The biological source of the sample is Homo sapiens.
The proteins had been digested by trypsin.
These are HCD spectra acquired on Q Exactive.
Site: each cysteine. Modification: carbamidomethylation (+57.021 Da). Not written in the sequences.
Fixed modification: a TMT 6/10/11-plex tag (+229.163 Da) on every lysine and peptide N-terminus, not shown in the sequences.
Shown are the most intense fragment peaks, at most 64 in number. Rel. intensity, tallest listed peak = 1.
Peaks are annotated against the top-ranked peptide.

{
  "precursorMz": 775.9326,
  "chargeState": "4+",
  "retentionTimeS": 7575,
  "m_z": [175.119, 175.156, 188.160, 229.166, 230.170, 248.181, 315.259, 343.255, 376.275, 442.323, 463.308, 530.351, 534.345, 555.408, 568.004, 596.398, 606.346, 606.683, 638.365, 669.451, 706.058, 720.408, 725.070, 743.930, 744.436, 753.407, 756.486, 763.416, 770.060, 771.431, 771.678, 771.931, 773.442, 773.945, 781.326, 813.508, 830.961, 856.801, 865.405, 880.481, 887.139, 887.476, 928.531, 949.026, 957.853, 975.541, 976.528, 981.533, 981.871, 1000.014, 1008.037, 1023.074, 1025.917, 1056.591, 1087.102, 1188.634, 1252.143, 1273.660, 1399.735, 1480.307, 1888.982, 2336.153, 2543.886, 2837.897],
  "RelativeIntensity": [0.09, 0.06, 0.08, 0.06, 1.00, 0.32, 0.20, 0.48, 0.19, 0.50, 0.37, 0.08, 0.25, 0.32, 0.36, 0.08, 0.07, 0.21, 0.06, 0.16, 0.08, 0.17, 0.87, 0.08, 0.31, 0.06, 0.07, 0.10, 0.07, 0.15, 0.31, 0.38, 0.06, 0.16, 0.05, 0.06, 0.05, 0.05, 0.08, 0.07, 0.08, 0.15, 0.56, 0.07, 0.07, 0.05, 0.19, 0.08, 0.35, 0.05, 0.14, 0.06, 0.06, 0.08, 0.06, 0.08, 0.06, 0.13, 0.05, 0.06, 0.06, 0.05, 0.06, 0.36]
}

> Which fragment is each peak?
376.275 y1 | 463.308 y2 | 534.345 y3 | 720.408 y5 | 1188.634 y10 | 568.004 y12 3+ | 606.346 y13 3+ | 1023.074 y15 2+ | 706.058 y16 3+ | 1087.102 y17 2+ | 725.070 y17 3+ | 763.416 y18 3+ | 1273.660 y21 2+ | 887.139 y22 3+ | 343.255 b1 | 442.323 b2 | 555.408 b3 | 669.451 b4 | 756.486 b5 | 813.508 b6 | 928.531 b7 | 1056.591 b9 | 1399.735 b12 | 638.365 b14 3+ | 315.259 a1 | 771.431 precursor-H2O 4+ | 771.678 precursor-NH3 4+ | 230.170 tag ion | 771.931 precursor-NH3 4+ 13C | 887.476 y22 3+ 13C

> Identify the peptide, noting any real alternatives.
LVINSGN(deam)GAVEDRKPSGLNGEASK
Conf.: 0.99
Alternative assignments: none close

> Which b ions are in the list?
b1, b2, b3, b4, b5, b6, b7, b9, b12 and b14.

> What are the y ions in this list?
y1, y2, y3, y5, y10, y12, y13, y15, y16, y17, y18, y21 and y22.